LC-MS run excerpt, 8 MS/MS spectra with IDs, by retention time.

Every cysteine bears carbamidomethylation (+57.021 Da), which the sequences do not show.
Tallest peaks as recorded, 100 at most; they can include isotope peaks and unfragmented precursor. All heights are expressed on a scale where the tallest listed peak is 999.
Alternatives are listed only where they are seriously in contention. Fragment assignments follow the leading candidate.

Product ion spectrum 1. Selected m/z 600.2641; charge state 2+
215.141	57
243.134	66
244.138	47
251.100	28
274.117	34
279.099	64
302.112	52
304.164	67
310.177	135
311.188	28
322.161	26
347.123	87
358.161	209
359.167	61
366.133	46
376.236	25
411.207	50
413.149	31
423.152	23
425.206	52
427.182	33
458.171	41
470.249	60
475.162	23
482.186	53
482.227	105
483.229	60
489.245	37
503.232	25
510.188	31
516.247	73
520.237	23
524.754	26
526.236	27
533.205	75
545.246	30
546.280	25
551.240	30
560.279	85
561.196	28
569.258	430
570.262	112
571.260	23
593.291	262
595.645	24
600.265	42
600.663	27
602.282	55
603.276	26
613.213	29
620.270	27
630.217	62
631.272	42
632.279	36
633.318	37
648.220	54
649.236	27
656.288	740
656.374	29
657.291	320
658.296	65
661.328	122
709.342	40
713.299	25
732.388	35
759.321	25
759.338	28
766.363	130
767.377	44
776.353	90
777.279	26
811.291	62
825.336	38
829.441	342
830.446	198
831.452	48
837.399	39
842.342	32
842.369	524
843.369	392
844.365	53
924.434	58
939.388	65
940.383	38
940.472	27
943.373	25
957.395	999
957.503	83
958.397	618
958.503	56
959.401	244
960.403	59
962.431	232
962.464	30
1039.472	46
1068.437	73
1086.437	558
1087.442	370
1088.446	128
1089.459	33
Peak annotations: 310.177 y2 +YK, 425.206 y3 +D, 482.227 y4 +G, 569.258 y5 +S, 656.288 y6 +S, 842.369 y7 +W, 957.395 y8 +D, 1086.437 y9 +E, 243.134 b2 +IE, 358.161 b3 +D, 631.272 b5 +WS, 551.240 y5-H2O, 825.336 y7-NH3, 939.388 y8-H2O, 215.141 a2, 603.276 a5, 600.265 prec^2, 274.117 int(WS), 279.099 int(DY), 302.112 int(DW), 347.123 int(SSGD), 423.152 int(SGDY), 359.167 b3 iso1, 483.229 y4 iso1, 570.262 y5 iso1, 571.260 y5 iso2, 632.279 b5 iso1, 657.291 y6 iso1, 658.296 y6 iso2, 843.369 y7 iso1, 940.383 y8-H2O iso1, 958.397 y8 iso1, 959.401 y8 iso2, 960.403 y8 iso3, 1087.442 y9 iso1, 1088.446 y9 iso2
Call: IEDWSSGDYK
Estimated confidence: high
PTMs: none; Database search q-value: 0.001

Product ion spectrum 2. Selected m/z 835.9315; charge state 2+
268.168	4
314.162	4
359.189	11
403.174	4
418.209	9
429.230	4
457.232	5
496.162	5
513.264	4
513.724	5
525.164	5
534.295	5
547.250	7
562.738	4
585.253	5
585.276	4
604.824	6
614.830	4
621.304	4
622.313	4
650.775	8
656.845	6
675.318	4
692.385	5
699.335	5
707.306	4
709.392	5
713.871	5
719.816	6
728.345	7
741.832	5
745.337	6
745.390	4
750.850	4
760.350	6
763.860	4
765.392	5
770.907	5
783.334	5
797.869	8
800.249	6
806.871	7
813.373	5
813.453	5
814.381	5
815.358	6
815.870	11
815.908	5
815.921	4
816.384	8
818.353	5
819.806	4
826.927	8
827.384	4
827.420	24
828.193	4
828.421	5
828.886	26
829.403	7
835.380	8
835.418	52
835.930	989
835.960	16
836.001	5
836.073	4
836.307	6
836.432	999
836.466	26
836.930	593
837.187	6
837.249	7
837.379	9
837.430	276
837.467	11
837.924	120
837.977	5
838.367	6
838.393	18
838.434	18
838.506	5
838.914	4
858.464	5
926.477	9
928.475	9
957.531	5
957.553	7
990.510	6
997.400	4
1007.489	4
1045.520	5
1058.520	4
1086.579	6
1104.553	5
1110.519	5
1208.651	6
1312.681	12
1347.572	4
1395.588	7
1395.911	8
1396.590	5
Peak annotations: 418.209 y3 +NER, 547.250 y4 +E, 745.390 y6 +VV, 858.464 y7 +L, 957.531 y8 +V, 1086.579 y9 +E, 1312.681 y11 +PE, 656.845 y11^2, 359.189 b3 +MAR, 585.276 b5 +PE, 926.477 b8 +EVL, 728.345 y6-NH3, 826.927 prec-H2O^2, 827.420 prec-NH3^2, 835.930 prec^2
Call: MARPEEVLVVENER
Estimated confidence: high
PTMs: none; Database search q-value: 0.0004

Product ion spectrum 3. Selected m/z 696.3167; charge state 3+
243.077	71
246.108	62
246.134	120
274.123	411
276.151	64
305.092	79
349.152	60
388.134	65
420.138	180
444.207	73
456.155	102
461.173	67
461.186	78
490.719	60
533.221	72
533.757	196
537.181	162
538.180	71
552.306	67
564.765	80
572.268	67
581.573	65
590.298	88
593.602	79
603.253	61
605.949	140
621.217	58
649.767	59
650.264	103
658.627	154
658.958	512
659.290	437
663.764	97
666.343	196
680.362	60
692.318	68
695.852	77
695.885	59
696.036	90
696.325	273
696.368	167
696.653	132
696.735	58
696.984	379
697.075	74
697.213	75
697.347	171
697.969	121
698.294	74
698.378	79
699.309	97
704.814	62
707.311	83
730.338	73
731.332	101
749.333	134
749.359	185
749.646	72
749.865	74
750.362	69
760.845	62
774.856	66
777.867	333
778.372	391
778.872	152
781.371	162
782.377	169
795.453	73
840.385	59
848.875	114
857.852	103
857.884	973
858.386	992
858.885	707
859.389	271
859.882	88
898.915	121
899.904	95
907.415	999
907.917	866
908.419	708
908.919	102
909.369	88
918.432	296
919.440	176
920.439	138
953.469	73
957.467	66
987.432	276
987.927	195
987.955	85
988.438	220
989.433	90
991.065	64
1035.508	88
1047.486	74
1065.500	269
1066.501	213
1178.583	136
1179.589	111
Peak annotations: 552.306 y4, 666.343 y5 +N, 781.371 y6 +D, 918.432 y7 +H, 1065.500 y8 +F, 1178.583 y9 +I, 749.359 y12^2 +STM, 777.867 y13^2 +G, 857.884 y14^2 +C, 907.415 y15^2 +V, 987.432 y16^2 +C, 658.627 y16^3, 274.123 b2 +LC, 533.221 b4 +VC, 909.369 b8, 1047.486 y8-H2O, 848.875 y14-H2O^2, 246.108 int(GST), 305.092 int(CGS), 420.138 int(CVC), 749.865 y12^2 iso1, 750.362 y12^2 iso2, 778.372 y13^2 iso1, 778.872 y13^2 iso2, 858.386 y14^2 iso1, 858.885 y14^2 iso2, 859.389 y14^2 iso3, 907.917 y15^2 iso1, 908.419 y15^2 iso2, 908.919 y15^2 iso3, 919.440 y7 iso1, 920.439 y7 iso2, 987.927 y16^2 iso1, 1066.501 y8 iso1, 1179.589 y9 iso1
Call: LCVCGSTMIFHDNYLEK
Estimated confidence: high
PTMs: only the fixed ones; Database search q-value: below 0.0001

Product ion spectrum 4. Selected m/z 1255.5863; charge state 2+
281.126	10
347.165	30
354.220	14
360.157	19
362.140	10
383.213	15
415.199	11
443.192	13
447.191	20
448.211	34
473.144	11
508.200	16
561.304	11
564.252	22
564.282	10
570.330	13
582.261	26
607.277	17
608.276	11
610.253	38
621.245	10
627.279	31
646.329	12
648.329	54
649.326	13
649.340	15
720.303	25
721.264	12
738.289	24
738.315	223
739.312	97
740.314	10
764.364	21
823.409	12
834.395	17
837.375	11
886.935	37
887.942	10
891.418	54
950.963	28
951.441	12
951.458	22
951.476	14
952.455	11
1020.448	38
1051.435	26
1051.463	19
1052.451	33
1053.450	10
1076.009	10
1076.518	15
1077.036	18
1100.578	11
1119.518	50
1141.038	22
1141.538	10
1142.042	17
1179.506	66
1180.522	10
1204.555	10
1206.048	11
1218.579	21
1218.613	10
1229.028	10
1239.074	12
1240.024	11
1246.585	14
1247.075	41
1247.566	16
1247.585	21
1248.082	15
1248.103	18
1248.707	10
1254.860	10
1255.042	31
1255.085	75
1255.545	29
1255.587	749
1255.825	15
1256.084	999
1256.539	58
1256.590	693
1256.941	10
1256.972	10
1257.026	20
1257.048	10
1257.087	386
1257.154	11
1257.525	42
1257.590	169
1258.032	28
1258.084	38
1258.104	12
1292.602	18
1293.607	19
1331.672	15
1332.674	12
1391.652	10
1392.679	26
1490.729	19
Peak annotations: 347.165 y3 +GDR, 448.211 y4 +T, 561.304 y5 +L, 648.329 y6 +S, 834.395 y8 +AD, 891.418 y9 +G, 1051.435 y10 +C, 1179.506 y11 +Q, 1292.602 y12 +L, 1391.652 y13 +V, 1490.729 y14 +V, 886.935 y17^2 +PNA, 950.963 y18^2 +Q, 1076.009 y20^2 +SY, 1206.048 y22^2 +ME, 360.157 b3 +VME, 447.191 b4 +S, 610.253 b5 +Y, 738.315 b6 +Q, 1020.448 b9 +PNA, 1119.518 b10 +V, 1218.579 b11 +V, 1331.672 b12 +L, 720.303 b6-H2O, 582.261 a5, 1247.075 prec-NH3^2, 1255.587 prec^2, 508.200 int(ESYQ), 649.326 y6 iso1, 739.312 b6 iso1, 740.314 b6 iso2, 951.458 y18^2 iso1, 1076.518 y20^2 iso1, 1247.585 prec-NH3^2 iso1, 1248.082 prec-NH3^2 iso2, 1256.084 prec^2 iso1, 1256.590 prec^2 iso2, 1293.607 y12 iso1, 1332.674 b12 iso1
Call: VMESYQPNAVVLQCGADSLTGDR
Estimated confidence: high
PTMs: only the fixed ones; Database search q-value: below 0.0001

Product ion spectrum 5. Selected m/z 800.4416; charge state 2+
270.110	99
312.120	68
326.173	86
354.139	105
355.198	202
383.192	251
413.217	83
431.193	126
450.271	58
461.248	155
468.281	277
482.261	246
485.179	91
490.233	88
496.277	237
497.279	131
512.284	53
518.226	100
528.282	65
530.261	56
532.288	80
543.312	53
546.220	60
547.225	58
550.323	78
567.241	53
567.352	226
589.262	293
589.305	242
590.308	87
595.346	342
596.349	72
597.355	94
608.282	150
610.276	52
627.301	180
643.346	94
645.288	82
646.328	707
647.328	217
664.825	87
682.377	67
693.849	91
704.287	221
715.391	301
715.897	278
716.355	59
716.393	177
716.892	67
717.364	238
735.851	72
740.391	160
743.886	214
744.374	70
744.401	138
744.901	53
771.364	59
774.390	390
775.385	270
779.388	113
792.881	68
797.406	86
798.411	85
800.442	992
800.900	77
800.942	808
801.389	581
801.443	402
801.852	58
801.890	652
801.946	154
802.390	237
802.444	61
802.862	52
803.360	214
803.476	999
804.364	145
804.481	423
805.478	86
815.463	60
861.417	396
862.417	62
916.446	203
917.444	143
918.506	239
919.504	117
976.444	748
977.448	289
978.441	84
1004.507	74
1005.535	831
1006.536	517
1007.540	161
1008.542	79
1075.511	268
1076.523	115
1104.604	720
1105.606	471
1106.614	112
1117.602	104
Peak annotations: 803.476 y7, 918.506 y8 +D, 1005.535 y9 +S, 1104.604 y10 +V, 715.391 y13^2 +PDI, 383.192 b4, 496.277 b5 +I, 595.346 b6 +V, 682.377 b7 +S, 797.406 b8 +D, 779.388 b8-H2O, 355.198 a4, 468.281 a5, 567.352 a6, 800.442 prec^2, 270.110 int(GPD), 326.173 int(PDI), 431.193 int(DPAF), 627.301 int(PDIVSD), 497.279 b5 iso1, 596.349 b6 iso1, 715.897 y13^2 iso1, 716.393 y13^2 iso2, 716.892 y13^2 iso3, 798.411 b8 iso1, 800.942 prec^2 iso1, 801.443 prec^2 iso2, 801.946 prec^2 iso3, 804.481 y7 iso1, 805.478 y7 iso2, 919.504 y8 iso1, 1006.536 y9 iso1, 1007.540 y9 iso2, 1008.542 y9 iso3, 1105.606 y10 iso1, 1106.614 y10 iso2
Call: IGPDIVSDPAFLVTR
Estimated confidence: high
PTMs: none; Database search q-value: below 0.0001

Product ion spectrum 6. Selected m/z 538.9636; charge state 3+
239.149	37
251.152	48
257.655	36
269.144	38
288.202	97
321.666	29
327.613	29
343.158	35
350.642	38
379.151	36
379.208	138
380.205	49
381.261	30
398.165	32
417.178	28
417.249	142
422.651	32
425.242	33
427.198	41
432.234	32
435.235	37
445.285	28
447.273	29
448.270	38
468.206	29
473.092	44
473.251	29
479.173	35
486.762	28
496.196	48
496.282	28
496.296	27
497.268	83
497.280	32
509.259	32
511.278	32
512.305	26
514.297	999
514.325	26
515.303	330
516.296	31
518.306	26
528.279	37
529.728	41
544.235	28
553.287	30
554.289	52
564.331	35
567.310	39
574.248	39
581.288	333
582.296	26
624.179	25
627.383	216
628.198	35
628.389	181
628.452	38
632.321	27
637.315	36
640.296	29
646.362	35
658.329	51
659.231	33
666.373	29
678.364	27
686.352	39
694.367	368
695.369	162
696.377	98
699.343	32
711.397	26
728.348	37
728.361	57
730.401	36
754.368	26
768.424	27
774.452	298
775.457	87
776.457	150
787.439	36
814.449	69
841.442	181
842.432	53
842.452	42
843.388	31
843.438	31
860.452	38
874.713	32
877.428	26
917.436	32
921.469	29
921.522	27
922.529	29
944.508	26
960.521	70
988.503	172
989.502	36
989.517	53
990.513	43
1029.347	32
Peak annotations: 288.202 y2 +IR, 417.249 y3 +E, 514.297 y4 +P, 257.655 y4^2, 627.383 y5 +I, 774.452 y6 +F, 921.522 y7 +F, 251.152 b2 +LH, 379.208 b3 +Q, 581.288 b5 +MA, 694.367 b6 +L, 841.442 b7 +F, 988.503 b8 +F, 496.282 y4-H2O, 497.268 y4-NH3, 666.373 a6, 468.206 int(HQMA), 515.303 y4 iso1, 582.296 b5 iso1, 628.389 y5 iso1, 695.369 b6 iso1, 696.377 b6 iso2, 775.457 y6 iso1, 842.452 b7 iso1, 922.529 y7 iso1, 989.502 b8 iso1, 990.513 b8 iso2
Call: LHQMALFFIPEIR
Estimated confidence: high
PTMs: none; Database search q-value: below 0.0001

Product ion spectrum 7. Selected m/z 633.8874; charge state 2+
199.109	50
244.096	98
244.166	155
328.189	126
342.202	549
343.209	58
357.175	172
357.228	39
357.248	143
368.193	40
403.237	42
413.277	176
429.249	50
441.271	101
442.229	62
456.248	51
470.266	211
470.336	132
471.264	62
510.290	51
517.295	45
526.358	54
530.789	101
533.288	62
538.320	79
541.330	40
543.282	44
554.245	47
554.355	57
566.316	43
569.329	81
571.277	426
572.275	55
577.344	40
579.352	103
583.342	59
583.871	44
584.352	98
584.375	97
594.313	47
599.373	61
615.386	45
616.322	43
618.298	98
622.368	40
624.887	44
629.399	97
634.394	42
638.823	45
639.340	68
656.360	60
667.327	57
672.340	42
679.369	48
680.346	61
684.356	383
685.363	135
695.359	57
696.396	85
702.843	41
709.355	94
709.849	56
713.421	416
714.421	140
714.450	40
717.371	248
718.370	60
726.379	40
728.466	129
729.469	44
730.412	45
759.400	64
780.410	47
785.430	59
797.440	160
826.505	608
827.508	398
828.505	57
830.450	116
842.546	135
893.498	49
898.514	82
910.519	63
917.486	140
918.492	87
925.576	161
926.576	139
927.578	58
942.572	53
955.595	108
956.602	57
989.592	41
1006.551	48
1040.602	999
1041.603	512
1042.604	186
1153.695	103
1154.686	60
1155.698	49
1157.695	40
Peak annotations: 244.166 y2 +PK, 357.248 y3 +L, 470.336 y4 +I, 599.373 y5 +E, 713.421 y6 +N, 826.505 y7 +I, 925.576 y8 +V, 1040.602 y9 +D, 1153.695 y10 +L, 577.344 y10^2, 342.202 b3 +ILD, 441.271 b4 +V, 554.355 b5 +I, 797.440 b7 +NE, 910.519 b8 +I, 696.396 y6-NH3, 780.410 b7-NH3, 893.498 b8-NH3, 413.277 a4, 526.358 a5, 624.887 prec-H2O^2, 328.189 int(LDV), 357.175 int(INE), 442.229 int(DVIN), 456.248 int(VINE), 343.209 b3 iso1, 714.421 y6 iso1, 827.508 y7 iso1, 828.505 y7 iso2, 926.576 y8 iso1, 927.578 y8 iso2, 1041.603 y9 iso1, 1042.604 y9 iso2
Call: ILDVINEILPK
Estimated confidence: high
PTMs: none; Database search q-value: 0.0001

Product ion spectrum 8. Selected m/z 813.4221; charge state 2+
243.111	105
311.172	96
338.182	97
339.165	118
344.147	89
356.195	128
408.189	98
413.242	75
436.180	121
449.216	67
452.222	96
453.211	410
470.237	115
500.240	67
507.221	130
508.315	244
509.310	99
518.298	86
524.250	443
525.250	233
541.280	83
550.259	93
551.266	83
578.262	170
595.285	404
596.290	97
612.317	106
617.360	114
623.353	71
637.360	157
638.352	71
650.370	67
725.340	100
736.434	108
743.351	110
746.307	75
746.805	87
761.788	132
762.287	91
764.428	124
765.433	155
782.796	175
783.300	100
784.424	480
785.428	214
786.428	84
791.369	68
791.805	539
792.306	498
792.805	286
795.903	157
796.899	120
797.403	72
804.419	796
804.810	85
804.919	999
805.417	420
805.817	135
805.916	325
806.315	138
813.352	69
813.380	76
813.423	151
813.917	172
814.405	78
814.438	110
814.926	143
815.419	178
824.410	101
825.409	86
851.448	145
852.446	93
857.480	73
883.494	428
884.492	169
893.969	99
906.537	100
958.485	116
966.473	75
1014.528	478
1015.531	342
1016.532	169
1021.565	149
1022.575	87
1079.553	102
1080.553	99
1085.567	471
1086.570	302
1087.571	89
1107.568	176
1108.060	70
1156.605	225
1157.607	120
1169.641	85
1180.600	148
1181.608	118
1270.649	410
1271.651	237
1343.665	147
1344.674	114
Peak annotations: 508.315 y4, 637.360 y5 +E, 784.424 y6 +F, 883.494 y7 +V, 1014.528 y8 +M, 1085.567 y9 +A, 1156.605 y10 +A, 1270.649 y11 +N, 243.111 b2 +QN, 356.195 b3 +I, 470.237 b4 +N, 541.280 b5 +A, 612.317 b6 +A, 743.351 b7 +M, 338.182 b3-H2O, 339.165 b3-NH3, 452.222 b4-H2O, 453.211 b4-NH3, 524.250 b5-NH3, 595.285 b6-NH3, 725.340 b7-H2O, 824.410 b8-H2O, 804.419 prec-H2O^2, 804.919 prec-NH3^2, 813.423 prec^2, 525.250 b5-NH3 iso1, 596.290 b6-NH3 iso1, 785.428 y6 iso1, 786.428 y6 iso2, 805.417 prec-NH3^2 iso1, 805.916 prec-NH3^2 iso2, 825.409 b8-H2O iso1, 884.492 y7 iso1, 1015.531 y8 iso1, 1016.532 y8 iso2, 1086.570 y9 iso1, 1087.571 y9 iso2, 1157.607 y10 iso1, 1271.651 y11 iso1
Call: QNINAAMVFEFLTK
Estimated confidence: high
PTMs: none; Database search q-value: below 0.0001

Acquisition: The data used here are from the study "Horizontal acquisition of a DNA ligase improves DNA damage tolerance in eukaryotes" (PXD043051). Organism(s): Adineta vaga. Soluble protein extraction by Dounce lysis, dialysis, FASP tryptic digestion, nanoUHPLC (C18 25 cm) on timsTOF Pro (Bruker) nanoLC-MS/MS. The sample: material: whole animal soluble protein extract. The proteins had been digested by trypsin. Instrument used: timsTOF Pro.